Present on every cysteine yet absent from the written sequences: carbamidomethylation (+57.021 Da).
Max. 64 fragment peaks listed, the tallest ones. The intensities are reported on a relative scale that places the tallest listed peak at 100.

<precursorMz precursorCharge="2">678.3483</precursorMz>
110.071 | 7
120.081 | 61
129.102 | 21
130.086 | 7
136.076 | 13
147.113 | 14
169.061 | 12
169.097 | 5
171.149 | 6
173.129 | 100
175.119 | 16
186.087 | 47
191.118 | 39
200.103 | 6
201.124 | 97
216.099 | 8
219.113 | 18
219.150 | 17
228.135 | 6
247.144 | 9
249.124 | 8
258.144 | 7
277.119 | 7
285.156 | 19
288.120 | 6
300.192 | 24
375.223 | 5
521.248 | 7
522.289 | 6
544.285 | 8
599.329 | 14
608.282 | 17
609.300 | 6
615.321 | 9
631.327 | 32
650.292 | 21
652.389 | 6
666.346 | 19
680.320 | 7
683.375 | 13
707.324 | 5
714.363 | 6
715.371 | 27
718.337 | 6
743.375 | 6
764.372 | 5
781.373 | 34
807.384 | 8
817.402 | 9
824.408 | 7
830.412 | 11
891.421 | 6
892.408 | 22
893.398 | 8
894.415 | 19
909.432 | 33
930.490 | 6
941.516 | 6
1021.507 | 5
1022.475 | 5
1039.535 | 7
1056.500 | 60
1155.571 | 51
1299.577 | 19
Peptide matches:
  TVVFQDGSFVEK: 99%
Formula: C62H94N14O20
Intensity explained: 53%
Assigned peaks:
- 147.113: y1
- 375.223: y3
- 522.289: y4
- 666.346: y6
- 781.373: y7
- 909.432: y8
- 1056.500: y9
- 1155.571: y10
- 201.124: b2
- 300.192: b3
- 129.102: y1-H2O
- 130.086: y1-NH3
- 258.144: y2-H2O
- 891.421: y8-H2O
- 892.408: y8-NH3
- 173.129: a2
- 219.150: int. VF-CO
- 247.144: int. VF
- 120.081: imm. F

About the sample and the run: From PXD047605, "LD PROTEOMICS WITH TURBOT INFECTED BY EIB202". Material from Scophthalmus maximus was analysed. Recorded for this sample: material: liver lipid droplets; time: 48 hours post-injection; treatment: PBS injection (control). Protease: trypsin. Spectra were recorded on Q Exactive HF using HCD fragmentation.